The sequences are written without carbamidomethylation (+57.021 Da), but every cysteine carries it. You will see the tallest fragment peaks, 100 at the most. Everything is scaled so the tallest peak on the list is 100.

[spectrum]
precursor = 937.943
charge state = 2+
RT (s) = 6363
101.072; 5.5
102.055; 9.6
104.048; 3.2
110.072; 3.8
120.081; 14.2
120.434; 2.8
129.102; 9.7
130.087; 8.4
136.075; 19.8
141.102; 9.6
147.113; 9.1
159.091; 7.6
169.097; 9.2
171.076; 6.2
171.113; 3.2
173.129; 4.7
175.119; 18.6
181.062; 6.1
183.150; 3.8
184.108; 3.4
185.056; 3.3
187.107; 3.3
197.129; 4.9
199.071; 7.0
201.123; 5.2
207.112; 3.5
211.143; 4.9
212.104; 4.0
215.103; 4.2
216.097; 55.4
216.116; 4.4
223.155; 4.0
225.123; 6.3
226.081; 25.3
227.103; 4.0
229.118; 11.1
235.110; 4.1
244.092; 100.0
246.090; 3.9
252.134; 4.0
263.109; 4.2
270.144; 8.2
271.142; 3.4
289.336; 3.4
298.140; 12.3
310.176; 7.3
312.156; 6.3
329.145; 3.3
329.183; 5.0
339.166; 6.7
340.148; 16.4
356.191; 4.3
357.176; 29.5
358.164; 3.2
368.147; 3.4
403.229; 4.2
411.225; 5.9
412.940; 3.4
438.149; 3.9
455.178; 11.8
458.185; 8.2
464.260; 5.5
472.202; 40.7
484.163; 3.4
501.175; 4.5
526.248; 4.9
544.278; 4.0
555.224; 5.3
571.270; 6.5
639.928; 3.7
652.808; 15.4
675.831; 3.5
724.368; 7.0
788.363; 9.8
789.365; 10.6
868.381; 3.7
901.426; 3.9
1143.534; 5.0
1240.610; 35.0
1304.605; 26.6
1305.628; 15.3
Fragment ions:
- 101.072: imm. Q
- 102.055: imm. E
- 141.102: internal PA-CO
- 169.097: internal PA
- 175.119: y1
- 187.107: internal DV-CO
- 197.129: internal VP
- 201.123: internal ID-CO
- 215.103: internal DV
- 216.097: a2
- 226.081: b2-H2O
- 229.118: internal ID
- 244.092: b2
- 312.156: internal DVP
- 329.183: a3
- 339.166: b3-H2O
- 340.148: b3-NH3
- 357.176: b3
- 403.229: y3
- 455.178: b4-NH3
- 472.202: b4
- 571.270: b5
- 652.808: y11(2+)
- 789.365: y6
- 1240.610: y11-CH4SO
- 1304.605: y11
ID: NEIDVPASM(+15.99)LEQEIDR - 0.90
Chemical formula: C77H127N21O31S; Theoretical neutral mass: 1873.8728 Da; Bond coverage: 7 of 15; Neutral mass: 1873.871 Da

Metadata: Protease for the digest: trypsin. Mass spectrometer: Q Exactive. Fragmentation method: HCD.